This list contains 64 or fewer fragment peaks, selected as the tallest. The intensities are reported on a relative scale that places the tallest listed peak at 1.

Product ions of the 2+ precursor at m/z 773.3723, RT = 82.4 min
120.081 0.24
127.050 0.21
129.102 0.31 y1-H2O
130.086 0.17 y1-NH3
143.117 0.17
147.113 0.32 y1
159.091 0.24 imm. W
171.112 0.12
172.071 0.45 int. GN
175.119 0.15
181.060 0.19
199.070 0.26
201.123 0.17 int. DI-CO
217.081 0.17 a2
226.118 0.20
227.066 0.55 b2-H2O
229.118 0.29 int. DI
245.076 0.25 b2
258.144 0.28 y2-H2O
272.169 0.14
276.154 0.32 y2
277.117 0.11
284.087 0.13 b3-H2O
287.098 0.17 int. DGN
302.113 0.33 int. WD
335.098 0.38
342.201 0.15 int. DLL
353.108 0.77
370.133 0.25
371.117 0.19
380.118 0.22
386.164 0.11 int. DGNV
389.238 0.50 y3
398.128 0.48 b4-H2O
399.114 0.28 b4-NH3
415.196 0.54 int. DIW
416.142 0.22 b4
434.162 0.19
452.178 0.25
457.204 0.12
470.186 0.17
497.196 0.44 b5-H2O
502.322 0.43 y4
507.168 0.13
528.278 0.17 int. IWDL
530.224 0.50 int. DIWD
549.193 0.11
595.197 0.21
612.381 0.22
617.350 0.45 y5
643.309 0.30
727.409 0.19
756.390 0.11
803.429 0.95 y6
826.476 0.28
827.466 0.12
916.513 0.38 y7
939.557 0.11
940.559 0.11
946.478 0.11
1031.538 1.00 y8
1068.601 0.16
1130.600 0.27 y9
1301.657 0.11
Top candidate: EDGNVDIWDLLEK (confidence 0.99)
Modifications: none
Bonds covered: 10 of 12
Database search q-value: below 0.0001
Precursor neutral mass: 1544.730 Da
Order not fixed by the main ion series: E1-D2, G3-N4

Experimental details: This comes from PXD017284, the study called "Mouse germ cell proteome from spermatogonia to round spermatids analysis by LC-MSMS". Sample organism: Mus musculus. Protease: trypsin. Instrument used: Q Exactive HF. Fragmentation used: HCD.